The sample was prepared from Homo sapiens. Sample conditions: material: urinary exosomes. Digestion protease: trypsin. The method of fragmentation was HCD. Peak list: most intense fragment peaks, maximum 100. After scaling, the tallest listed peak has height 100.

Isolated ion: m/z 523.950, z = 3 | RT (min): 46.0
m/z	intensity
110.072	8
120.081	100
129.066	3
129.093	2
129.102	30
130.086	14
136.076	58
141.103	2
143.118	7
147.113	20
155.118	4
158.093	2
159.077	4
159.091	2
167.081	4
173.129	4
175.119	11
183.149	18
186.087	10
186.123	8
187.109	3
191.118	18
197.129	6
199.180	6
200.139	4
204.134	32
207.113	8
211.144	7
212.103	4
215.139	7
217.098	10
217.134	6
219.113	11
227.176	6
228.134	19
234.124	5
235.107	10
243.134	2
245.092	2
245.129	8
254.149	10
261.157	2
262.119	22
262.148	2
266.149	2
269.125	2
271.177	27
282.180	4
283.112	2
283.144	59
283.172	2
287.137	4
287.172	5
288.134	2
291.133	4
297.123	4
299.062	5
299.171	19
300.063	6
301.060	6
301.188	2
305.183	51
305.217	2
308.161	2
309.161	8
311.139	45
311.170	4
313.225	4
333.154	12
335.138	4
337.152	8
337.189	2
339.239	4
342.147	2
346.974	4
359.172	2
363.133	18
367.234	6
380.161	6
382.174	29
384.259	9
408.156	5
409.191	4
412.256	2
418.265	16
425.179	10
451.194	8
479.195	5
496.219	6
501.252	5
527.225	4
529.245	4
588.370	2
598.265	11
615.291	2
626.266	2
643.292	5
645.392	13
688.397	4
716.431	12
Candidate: FYAFN[Deamidated]PLAGGLLTGK (prob. 70%); FYAFNPLAGGLLTGK as its M+1 isotope (prob. 30%)
Species: Homo sapiens
Marked peaks (top candidate): 120.081 [immonium F], 283.144 [a(2)], 136.076 [immonium Y], 305.183 [y(3)], 311.139 [b(2)], 204.134 [y(2)], 129.102 [y(1)-H2O], 382.174 [b(3)], 147.113 [y(1)], 228.134 [int(GGL)], 299.171 [int(LAGG)], 191.118 [int(AF-CO)], 183.149 [int(PL-CO)], 418.265 [y(4)], 130.086 [y(1)-NH3], 645.392 [y(7)], 716.431 [y(8)], 219.113 [int(AF)], 186.087 [int(AGG)], 235.107 [int(YA)], 186.123 [y(2)-H2O], 207.113 [int(YA-CO)], 215.139 [int(LT)], 211.144 [int(PL)], 199.180 [int(LL-CO)], 197.129 [int(LT-H2O)], 227.176 [int(LL)], 287.172 [y(3)-H2O], 501.252 [a(4)], 159.077 [int(TG)], 282.180 [int(PLA)], 529.245 [b(4)], 187.109 [y(2)-NH3], 129.066 [int(AG)], 588.370 [y(6)], 626.266 [b(5)-H2O]